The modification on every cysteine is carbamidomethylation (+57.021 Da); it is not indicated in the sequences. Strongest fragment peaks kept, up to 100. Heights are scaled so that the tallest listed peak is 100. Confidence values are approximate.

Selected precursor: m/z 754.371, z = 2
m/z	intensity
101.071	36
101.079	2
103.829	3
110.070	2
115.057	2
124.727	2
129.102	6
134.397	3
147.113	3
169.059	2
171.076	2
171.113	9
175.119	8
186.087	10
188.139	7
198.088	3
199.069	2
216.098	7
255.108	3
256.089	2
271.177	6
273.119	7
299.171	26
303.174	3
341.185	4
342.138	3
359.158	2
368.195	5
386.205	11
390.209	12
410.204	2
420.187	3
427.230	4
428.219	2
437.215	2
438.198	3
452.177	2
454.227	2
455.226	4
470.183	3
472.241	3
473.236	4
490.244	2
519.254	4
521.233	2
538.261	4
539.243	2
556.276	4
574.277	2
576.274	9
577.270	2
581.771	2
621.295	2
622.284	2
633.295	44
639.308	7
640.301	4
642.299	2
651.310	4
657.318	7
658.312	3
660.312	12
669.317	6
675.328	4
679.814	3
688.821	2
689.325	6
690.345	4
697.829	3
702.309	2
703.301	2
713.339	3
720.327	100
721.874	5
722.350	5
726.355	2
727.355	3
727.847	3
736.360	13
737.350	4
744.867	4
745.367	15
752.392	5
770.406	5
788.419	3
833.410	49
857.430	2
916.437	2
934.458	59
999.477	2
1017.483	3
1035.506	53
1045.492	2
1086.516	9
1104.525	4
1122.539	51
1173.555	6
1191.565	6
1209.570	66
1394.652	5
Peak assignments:
mz,ion
175.119,y1 +R
303.174,y2 +Q
390.209,y3 +S
519.254,y4 +E
576.274,y5 +G
633.295,y6 +G
720.327,y7 +S
833.410,y8 +L
934.458,y9 +T
1035.506,y10 +T
1122.539,y11 +S
1209.570,y12 +S
669.317,y13²⁺ +Q
1394.652,y14 +G
697.829,y14²⁺
171.113,b2 +LG
299.171,b3 +Q
386.205,b4 +S
473.236,b5 +S
574.277,b6 +T
675.328,b7 +T
788.419,b8 +L
702.309,y7-H2O
703.301,y7-NH3
1104.525,y11-H2O
1191.565,y12-H2O
660.312,y13-H2O²⁺
688.821,y14-H2O²⁺
368.195,b4-H2O
455.226,b5-H2O
556.276,b6-H2O
657.318,b7-H2O
770.406,b8-H2O
857.430,b9-H2O
271.177,a3
745.367,precursor-H2O²⁺
186.087,internal GQ
198.088,internal QS-H2O
216.098,internal QS
255.108,internal GQS-H2O
273.119,internal GQS
101.071,imm(Q)
Assignment: LGQSSTTLSGGESQR
Conf.: very strong, 99%
PTMs: none | Molecular formula: C59H102N20O26 | Matched intensity: 77% | Cleavages seen: 14 of 14 | Observed mass: 1506.727 Da | Order not shown by the fragments: none

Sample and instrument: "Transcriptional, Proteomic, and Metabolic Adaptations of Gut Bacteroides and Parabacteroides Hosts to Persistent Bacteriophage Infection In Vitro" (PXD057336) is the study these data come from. Proteins were cut into peptides with trypsin. Instrument = Orbitrap Exploris 480; fragmentation = HCD.